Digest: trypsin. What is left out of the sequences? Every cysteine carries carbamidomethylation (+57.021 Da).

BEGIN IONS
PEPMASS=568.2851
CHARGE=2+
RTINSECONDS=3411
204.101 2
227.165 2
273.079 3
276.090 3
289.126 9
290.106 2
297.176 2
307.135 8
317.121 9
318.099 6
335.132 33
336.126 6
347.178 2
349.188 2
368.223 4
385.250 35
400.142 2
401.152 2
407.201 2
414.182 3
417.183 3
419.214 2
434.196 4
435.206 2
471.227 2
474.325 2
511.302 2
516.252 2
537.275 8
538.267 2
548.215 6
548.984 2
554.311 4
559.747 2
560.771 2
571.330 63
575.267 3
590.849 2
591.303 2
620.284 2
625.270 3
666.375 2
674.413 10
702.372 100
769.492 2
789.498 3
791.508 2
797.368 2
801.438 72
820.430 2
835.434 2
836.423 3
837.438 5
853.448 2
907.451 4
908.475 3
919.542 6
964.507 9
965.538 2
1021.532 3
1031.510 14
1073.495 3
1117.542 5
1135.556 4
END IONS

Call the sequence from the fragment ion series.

The neutral mass is 1134.556 Da for the 2+ precursor at m/z 568.2851.

Reading the y ions from the C-terminus, with water plus a proton (19.018) as the start:
y(n) 385.250: +366.232 = a stretch of undetermined residues
y(n) 571.330: +186.080 = W
y(n) 702.372: +131.042 = M
y(n) 801.438: +99.066 = V
y(n) 964.507: +163.069 = Y
y(n) 1021.532: +57.025 = G
From the last y ion up to MH+: 114.03 = N

b ions in order from the N-terminus, measured from a proton (1.007):
b(n) 335.132: +334.125 = a stretch of undetermined residues
b(n) 434.196: +99.064 = V

Sequence with mass gaps: NGYVMW[366.232 Da].

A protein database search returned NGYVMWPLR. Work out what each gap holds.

366.232 = PLR (calculated 366.238)
Whole peptide: calculated 1134.564 Da, measured 1134.556.

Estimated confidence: 99%
Annotated peaks: 307.135 is a3; 317.121 is b3-H2O; 318.099 is b3-NH3; 335.132 is b3; 368.223 is y3-NH3; 385.250 is y3; 417.183 is b4-NH3; 434.196 is b4; 548.215 is b5-NH3; 554.311 is y4-NH3; 571.330 is y4; 702.372 is y5; 801.438 is y6; 964.507 is y7; 1021.532 is y8; 1135.556 is prec